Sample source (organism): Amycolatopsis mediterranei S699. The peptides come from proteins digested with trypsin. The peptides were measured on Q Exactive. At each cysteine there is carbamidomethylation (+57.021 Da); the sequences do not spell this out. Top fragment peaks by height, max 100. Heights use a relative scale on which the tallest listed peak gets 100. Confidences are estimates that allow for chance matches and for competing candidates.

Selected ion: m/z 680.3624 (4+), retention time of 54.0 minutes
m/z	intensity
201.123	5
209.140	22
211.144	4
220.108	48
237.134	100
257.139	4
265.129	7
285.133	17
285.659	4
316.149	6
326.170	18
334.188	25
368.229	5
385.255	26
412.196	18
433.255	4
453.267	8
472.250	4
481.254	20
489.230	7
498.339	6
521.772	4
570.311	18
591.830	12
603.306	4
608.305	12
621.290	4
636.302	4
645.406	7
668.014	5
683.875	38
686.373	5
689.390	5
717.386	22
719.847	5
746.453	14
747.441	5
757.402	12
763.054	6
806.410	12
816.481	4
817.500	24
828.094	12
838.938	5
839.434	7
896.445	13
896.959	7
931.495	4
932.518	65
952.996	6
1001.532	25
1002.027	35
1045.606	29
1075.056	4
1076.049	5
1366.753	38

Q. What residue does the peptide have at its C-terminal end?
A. It is arginine (R).

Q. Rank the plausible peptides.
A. VHPVHFPLDYFPSHIDATFIPLR
Certainty: 0.99
Other contenders: none

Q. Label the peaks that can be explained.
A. 209.140 -> a2, 211.144 -> int. PL, 237.134 -> b2, 257.139 -> int. HF-CO, 285.133 -> int. HF, 285.659 -> b5++, 326.170 -> int. PLD, 334.188 -> b3, 368.229 -> y3-NH3, 385.255 -> y3, 433.255 -> b4, 481.254 -> int. PVHF, 489.230 -> int. PLDY, 498.339 -> y4, 521.772 -> b9++, 570.311 -> b5, 591.830 -> y10++, 603.306 -> b10++, 636.302 -> int. PLDYF, 645.406 -> y5, 668.014 -> y17+++, 683.875 -> y12++, 689.390 -> a6, 717.386 -> b6, 746.453 -> y6, 757.402 -> y13++, 817.500 -> y7, 828.094 -> y21+++, 838.938 -> y14++, 839.434 -> y14++ 13C, 896.445 -> y15++, 932.518 -> y8, 952.996 -> y16++, 1001.532 -> y17++, 1002.027 -> y17++ 13C, 1045.606 -> y9, 1075.056 -> y18++, 1366.753 -> y12